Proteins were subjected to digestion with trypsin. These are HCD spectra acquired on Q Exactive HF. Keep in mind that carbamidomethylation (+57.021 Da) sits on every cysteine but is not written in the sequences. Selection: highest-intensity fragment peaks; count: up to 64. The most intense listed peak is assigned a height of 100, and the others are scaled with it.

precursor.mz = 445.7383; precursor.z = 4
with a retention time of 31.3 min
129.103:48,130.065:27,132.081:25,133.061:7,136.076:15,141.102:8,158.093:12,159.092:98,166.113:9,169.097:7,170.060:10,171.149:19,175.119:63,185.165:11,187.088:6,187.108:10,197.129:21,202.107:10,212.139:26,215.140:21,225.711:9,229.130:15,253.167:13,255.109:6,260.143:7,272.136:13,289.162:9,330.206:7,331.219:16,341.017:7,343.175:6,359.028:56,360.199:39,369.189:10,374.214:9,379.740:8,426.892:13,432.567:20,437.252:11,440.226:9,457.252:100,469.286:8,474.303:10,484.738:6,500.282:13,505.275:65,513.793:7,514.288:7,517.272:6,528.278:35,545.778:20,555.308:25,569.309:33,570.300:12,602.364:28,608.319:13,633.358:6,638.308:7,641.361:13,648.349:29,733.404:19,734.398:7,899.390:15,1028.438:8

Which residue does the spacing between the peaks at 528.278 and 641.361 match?
Gap 113.083: leucine or isoleucine (L/I), residue mass 113.084.

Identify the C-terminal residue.
Residue: arginine (R).

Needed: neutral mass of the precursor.
From (m/z − 1.00728) × 4 we get 1778.924 Da.

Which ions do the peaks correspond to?
* 175.119 = y1
* 289.162 = y2
* 360.199 = y3
* 457.252 = y4
* 229.130 = y4²⁺
* 528.278 = b4
* 641.361 = b5
* 505.275 = b8²⁺
* 569.309 = b9²⁺
* 158.093 = y1-NH3
* 272.136 = y2-NH3
* 343.175 = y3-NH3
* 440.226 = y4-NH3
* 253.167 = b2-NH3
* 500.282 = a4
* 141.102 = internal PA-CO
* 169.097 = internal PA
* 369.189 = internal PRD
* 159.092 = W immonium

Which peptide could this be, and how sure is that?
1. IREELPRDQWPANR (confidence 0.99)